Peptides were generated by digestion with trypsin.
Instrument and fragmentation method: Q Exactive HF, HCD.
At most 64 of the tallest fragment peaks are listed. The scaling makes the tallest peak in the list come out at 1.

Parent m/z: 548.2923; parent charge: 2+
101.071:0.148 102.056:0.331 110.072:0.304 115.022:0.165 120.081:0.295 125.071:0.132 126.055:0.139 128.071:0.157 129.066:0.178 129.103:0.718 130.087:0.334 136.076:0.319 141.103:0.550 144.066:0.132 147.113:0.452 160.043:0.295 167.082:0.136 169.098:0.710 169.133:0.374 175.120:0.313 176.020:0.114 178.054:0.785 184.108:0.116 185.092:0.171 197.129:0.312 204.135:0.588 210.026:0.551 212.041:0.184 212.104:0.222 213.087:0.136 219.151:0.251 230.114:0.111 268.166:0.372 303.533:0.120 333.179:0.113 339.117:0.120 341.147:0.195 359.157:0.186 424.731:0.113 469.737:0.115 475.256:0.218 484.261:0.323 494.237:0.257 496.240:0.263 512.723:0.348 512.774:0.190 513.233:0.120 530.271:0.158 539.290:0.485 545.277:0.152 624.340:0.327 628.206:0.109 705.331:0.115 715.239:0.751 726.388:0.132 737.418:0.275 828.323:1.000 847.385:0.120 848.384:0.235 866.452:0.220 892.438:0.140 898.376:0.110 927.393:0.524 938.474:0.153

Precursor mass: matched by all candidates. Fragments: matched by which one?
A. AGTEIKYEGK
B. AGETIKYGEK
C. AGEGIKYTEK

AGTEIKYEGK, listed as A. Matched b and y ions by option: 13 for A, 9 for B and 4 for C.

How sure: 0.99
Labelled peaks:
129.103 y1-H2O
204.135 y2
539.290 p-H2O²⁺
147.113 y1
130.087 y1-NH3
102.056 immonium E
624.340 y5
484.261 y8²⁺
136.076 immonium Y
737.418 y6
496.240 y4
212.104 b3-H2O
866.452 y7
475.256 y8-H2O²⁺
341.147 b4-H2O
512.774 y9²⁺
359.157 b4
129.066 b2
101.071 a2
892.438 b8
424.731 y7-H2O²⁺
333.179 y3
230.114 b3